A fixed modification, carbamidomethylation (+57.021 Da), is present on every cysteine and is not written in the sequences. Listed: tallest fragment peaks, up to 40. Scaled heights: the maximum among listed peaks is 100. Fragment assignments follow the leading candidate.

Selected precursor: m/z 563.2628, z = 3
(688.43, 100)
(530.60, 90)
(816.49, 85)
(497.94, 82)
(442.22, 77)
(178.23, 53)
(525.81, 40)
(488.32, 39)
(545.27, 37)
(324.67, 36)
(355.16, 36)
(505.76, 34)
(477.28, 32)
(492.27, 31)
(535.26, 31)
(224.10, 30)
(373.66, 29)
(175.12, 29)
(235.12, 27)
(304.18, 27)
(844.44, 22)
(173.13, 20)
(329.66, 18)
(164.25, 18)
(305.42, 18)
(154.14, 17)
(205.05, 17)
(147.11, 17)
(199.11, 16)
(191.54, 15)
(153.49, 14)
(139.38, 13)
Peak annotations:
y1: 175.12
b2: 304.18
y8^2: 477.28
y4: 488.32
y9^2: 525.81
p-H3PO4^3: 530.60
y6: 688.43
y7: 816.49
Proposed sequence: RFS(ph)S(ph)PHQSLLSIR
Confidence in the match: firm, 99%
Bonds covered: 7 of 12
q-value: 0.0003
Organism: Mus musculus
Measured neutral mass: 1686.767 Da
Residues whose order the peaks leave open: R1-F2, S8-L9, L10-I12

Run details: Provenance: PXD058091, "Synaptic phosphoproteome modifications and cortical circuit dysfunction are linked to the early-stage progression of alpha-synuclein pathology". This sample is of Mus musculus origin. Sample details: strain: C57; material: sensorimotor cortex homogenate; treatment: alpha-synuclein preformed fibrils; time: 3 months post-injection; extract: phosphopeptide enrichment (PolyMAC). Peptides were generated by digestion with trypsin. Acquired on Orbitrap Fusion Lumos with HCD.